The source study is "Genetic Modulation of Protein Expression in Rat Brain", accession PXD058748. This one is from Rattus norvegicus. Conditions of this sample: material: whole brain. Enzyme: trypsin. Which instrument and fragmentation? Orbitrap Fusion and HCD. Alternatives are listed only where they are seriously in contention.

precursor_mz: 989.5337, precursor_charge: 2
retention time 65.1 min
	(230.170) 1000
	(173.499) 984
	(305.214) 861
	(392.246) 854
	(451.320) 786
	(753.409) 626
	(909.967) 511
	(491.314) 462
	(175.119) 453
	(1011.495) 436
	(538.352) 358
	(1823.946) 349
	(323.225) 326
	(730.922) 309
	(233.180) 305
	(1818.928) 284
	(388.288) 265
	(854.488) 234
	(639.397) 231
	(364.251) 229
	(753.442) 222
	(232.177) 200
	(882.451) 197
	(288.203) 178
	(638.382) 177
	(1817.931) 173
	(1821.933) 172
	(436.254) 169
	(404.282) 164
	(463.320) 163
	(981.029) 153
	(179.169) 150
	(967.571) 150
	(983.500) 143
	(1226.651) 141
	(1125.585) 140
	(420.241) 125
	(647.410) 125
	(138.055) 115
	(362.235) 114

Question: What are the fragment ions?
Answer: 451.320: y1, 538.352: y2, 639.397: y3, 753.442: y4, 854.488: y5, 967.571: y6, 392.246: b1, 491.314: b2, 638.382: b3, 753.409: b4, 882.451: b5, 1011.495: b6, 364.251: a1, 463.320: a2, 983.500: a6, 981.029: precursor-NH3(2+), 305.214: cleaved tag

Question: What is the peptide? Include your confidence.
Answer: (+304.21)-SVFDEELTNTSK(+304.21)
How sure: confident

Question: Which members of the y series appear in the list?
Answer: y1, y2, y3, y4, y5 and y6.

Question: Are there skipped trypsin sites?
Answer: None present.

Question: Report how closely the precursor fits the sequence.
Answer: Compared with the calculated m/z (989.5349), the error amounts to -1.2 ppm.